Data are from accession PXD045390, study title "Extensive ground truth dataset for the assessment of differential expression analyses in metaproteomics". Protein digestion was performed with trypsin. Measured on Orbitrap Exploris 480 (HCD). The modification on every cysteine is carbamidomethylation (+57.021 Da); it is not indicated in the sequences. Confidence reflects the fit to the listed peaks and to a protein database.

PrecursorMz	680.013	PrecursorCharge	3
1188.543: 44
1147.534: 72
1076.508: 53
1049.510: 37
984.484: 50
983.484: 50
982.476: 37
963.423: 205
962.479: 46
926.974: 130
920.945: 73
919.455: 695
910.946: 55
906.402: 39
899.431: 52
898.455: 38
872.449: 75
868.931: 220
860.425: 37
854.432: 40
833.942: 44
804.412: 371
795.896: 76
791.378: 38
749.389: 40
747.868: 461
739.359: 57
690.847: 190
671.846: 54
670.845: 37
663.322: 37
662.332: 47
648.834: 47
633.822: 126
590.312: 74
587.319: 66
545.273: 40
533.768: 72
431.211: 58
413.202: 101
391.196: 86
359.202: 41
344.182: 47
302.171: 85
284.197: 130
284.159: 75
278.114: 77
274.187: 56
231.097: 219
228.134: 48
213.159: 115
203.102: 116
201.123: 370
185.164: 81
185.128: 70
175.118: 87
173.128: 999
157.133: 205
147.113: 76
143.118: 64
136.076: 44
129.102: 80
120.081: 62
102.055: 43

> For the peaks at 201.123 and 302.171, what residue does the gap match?
The difference is 101.048, which corresponds to threonine (T), residue mass 101.048.

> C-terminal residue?
It is arginine (R).

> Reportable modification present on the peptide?
No.

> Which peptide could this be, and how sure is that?
#1 SITELNNSISTESFRPSR	0.99

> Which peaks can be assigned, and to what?
102.06 immonium E, 120.08 immonium F, 173.13 a2, 175.12 y1, 201.12 b2, 203.10 TE-28 internal, 228.13 LN internal, 231.10 TE internal, 284.16 b3-18, 302.17 b3, 344.18 ITE internal, 359.20 y3, 413.20 b4-18, 431.21 b4, 533.77 y9^2+, 590.31 y10^2+, 633.82 y11^2+, 690.85 y12^2+, 739.36 y13-17^2+, 747.87 y13^2+, 795.90 y14-17^2+, 804.41 y14^2+, 868.93 y15^2+, 910.95 y16-17^2+, 919.46 y16^2+

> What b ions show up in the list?
b2, b3 and b4.

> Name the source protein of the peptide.
Transferase involved in acidic exopolysaccharide biosynthesis (pssA, Q1MCT8, Rhizobium johnstonii), residues 24 to 41; it is shared, with other genes numbering 7.

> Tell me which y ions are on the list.
y1, y3, y9, y10, y11, y12, y13, y14, y15 and y16.

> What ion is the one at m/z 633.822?
The annotation at m/z 633.822 is y11^2+, which stands for the last 11 residues (SISTESFRPSR), charge 2+.